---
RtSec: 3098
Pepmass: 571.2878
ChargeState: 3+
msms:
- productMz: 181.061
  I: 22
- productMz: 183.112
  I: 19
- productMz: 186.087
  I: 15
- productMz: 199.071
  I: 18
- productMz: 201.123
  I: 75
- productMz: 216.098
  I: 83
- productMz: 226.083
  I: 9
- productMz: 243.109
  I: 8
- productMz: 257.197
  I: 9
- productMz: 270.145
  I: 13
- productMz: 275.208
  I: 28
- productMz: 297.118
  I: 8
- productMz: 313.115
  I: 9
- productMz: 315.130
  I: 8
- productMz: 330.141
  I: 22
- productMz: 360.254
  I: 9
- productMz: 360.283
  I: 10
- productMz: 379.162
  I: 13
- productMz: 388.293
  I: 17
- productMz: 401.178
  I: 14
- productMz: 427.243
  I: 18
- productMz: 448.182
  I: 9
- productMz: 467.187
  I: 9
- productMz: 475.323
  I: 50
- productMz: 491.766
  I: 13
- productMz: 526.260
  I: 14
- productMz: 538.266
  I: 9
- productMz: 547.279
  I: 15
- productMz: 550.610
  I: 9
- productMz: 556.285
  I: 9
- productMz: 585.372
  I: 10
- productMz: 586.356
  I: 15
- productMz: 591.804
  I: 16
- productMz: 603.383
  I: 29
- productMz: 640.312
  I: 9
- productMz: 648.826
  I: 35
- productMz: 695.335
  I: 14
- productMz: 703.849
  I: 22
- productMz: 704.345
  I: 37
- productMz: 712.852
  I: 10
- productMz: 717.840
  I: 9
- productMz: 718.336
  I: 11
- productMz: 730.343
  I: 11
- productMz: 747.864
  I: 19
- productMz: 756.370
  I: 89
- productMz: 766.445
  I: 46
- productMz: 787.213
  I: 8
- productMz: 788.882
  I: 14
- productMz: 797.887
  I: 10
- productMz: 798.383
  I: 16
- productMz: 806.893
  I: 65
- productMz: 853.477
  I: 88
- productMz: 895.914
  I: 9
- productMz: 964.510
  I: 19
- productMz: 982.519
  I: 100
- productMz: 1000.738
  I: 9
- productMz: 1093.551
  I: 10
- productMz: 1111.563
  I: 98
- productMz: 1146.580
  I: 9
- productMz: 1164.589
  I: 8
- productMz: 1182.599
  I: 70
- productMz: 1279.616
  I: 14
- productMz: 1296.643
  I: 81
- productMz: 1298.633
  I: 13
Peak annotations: [(982.519, "y8"), (1111.563, "y9"), (756.370, "y13++"), (853.477, "y7"), (216.098, "int SQ"), (1296.643, "y11"), (201.123, "b2"), (1182.599, "y10"), (806.893, "y14++"), (475.323, "y4"), (766.445, "y6"), (704.345, "y12-NH3++"), (648.826, "y11++"), (603.383, "y5"), (275.208, "y2"), (330.141, "int SQN"), (703.849, "y12-H2O++"), (747.864, "y13-NH3++"), (183.112, "b2-H2O"), (964.510, "y8-H2O"), (427.243, "y7++"), (388.293, "y3"), (591.804, "y10++"), (798.383, "y14-NH3++"), (547.279, "y9-H2O++"), (586.356, "y5-NH3"), (186.087, "int NA"), (1279.616, "y11-NH3"), (401.178, "int SQNA"), (270.145, "b3-H2O"), (491.766, "y8++"), (379.162, "int SYQ"), (730.343, "b7"), (797.887, "y14-H2O++"), (712.852, "y12++"), (585.372, "y5-H2O"), (1093.551, "y9-H2O"), (556.285, "y9++"), (640.312, "y11-NH3++"), (538.266, "y14+++"), (257.197, "y2-H2O"), (1164.589, "y10-H2O"), (243.109, "int QN"), (315.130, "int NAE"), (297.118, "int NAE-H2O")]
Best match: VTSQNAEESYQSLKK
Estimated confidence: 0.99
Modified residues: none
Molecular formula: C72H118N20O28
Calculated mass: 1710.8424 Da
Share of listed intensity explained: 87%
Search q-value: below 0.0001
From protein: Probable chaperone protein ClpB 2 (clpB2, Q8KA87)
Position in protein: 152-166
Organism: Chlorobaculum tepidum

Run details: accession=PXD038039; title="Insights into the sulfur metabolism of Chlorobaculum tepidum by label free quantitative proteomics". Species sampled: Chlorobaculum tepidum TLS. Experimental condition: material: whole cell lysate; time: 20 hours post incubation. The proteins were cleaved with trypsin. The method of fragmentation was HCD.